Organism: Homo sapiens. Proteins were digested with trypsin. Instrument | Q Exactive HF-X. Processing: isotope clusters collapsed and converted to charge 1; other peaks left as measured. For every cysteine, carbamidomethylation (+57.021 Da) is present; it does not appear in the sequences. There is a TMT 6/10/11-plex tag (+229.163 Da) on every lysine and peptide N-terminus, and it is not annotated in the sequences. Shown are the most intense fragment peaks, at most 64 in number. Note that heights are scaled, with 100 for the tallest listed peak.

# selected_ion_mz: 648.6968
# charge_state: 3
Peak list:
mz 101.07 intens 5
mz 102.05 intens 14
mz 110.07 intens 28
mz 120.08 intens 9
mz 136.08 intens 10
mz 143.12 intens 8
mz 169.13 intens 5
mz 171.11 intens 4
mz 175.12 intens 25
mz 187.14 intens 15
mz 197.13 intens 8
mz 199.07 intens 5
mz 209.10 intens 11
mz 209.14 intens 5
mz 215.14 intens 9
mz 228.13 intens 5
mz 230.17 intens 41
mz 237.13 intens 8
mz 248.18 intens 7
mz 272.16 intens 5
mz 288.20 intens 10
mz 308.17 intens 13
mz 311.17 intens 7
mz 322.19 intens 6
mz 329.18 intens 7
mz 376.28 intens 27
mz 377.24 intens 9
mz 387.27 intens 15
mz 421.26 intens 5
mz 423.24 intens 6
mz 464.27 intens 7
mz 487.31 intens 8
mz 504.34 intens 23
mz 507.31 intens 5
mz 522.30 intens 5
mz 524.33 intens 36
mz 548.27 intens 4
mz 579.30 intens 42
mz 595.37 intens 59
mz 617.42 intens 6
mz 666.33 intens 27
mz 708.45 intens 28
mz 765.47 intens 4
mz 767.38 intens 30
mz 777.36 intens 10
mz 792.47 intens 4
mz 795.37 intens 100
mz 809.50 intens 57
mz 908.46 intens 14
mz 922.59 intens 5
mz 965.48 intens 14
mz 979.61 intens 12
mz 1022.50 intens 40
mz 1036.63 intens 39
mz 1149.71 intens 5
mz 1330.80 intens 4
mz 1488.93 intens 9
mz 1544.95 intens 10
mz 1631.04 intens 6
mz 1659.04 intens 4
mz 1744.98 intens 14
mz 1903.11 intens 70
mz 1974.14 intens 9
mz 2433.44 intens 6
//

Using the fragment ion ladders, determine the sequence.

Neutral mass 1943.069 Da (precursor m/z 648.6968, 3+).

y series, read from the C-terminus, beginning at water plus a proton (19.018):
y1 175.12: +156.10 = R
y2 288.20: +113.08 = L/I
y3 387.27: +99.07 = V
y4 524.33: +137.06 = H
y5 595.37: +71.04 = A
y6 708.45: +113.08 = L/I
y7 809.50: +101.05 = T
y8 922.59: +113.09 = L/I
y9 979.61: +57.02 = G
y10 1036.63: +57.02 = G
y11 1149.71: +113.08 = L/I
The whole peptide (MH+) lies 794.37 above the last y ion, matching a gap, left open

Starting from a proton (1.007), the b series reads from the N-terminus:
b1 377.24: +376.23 = F with the terminal +229.16
b2 464.27: +87.03 = S
b3 579.30: +115.03 = D
b4 666.33: +87.03 = S
b5 795.37: +129.04 = E
b6 908.46: +113.09 = L/I
b7 965.48: +57.02 = G
b8 1022.50: +57.02 = G

Record: peptide FSDSEIGGITIAHVIR, matched; mass 1943.068 Da, calculated. The mass differences alone cannot distinguish L from I.

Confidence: confident
Fragment matches:
b5	795.37
y5	595.37
y7	809.50
b3	579.30
intact tag	230.17
b8	1022.50
y10	1036.63
y4	524.33
a5	767.38
H immonium	110.07
y6	708.45
b4	666.33
y1	175.12
y3	387.27
IT-CO internal	187.14
b7	965.48
E immonium	102.05
b6	908.46
AHV internal	308.17
y9	979.61
AH internal	209.10
b5-H2O	777.36
y2	288.20
F immonium	120.08
b1	377.24
IT internal	215.14
IG-CO internal	143.12
HV internal	237.13
IT-H2O internal	197.13
GGIT internal	329.18
b2	464.27
IAH internal	322.19
TIAH internal	423.24
HV-CO internal	209.14
IGG internal	228.13
IAHV internal	421.26
y4-NH3	507.31
GIT internal	272.16
y8	922.59
y11	1149.71
IG internal	171.11
y7-NH3	792.47